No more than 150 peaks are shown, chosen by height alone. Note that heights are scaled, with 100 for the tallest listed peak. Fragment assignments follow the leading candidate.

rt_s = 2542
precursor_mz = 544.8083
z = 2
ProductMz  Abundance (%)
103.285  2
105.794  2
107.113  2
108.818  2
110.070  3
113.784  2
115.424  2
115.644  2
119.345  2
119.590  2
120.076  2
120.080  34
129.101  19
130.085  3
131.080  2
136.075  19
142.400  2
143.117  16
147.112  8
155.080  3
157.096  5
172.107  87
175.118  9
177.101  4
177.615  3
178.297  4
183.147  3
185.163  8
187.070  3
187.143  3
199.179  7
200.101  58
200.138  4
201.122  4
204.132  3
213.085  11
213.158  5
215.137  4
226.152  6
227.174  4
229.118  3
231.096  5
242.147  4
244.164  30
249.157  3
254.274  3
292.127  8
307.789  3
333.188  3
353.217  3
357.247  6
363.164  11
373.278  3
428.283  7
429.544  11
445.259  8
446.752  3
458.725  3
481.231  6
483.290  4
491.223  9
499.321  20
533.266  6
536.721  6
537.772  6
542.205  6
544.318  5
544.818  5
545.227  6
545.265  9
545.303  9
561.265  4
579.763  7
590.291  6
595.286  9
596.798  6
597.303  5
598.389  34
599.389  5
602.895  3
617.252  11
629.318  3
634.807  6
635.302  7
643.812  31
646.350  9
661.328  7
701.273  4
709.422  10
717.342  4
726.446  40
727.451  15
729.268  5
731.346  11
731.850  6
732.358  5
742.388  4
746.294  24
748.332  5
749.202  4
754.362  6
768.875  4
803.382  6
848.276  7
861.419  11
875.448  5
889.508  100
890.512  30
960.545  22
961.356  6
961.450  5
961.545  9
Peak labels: 147.112 (y1), 244.164 (y2), 357.247 (y3), 428.283 (y4), 499.321 (y5), 598.389 (y6), 726.446 (y7), 889.508 (y8), 445.259 (y8++), 960.545 (y9), 200.101 (b2), 363.164 (b3), 491.223 (b4), 590.291 (b5), 661.328 (b6), 129.101 (y1-H2O), 130.085 (y1-NH3), 226.152 (y2-H2O), 709.422 (y7-NH3), 172.107 (a2), 242.147 (internal VAA), 292.127 (internal YQ), 353.217 (internal AALP), 136.075 (Imm-Y), 599.389 (y6 isotope), 727.451 (y7 isotope), 890.512 (y8 isotope), 961.545 (y9 isotope)
Ranking: {"[Carbamidomethyl]-AAYQVAALPK": "85%"}
Modified residues: carbamidomethylation on the N-terminus
Molecular formula: C50H81N13O14
Error: -0.5 ppm
Share of listed intensity explained: 54%
Bonds covered: 9 of 9
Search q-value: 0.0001
Order not shown by the fragments: none

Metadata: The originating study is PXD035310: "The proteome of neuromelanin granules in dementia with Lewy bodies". Sample species: Homo sapiens. Proteolysis: trypsin. Instrument: Orbitrap Fusion Lumos, HCD.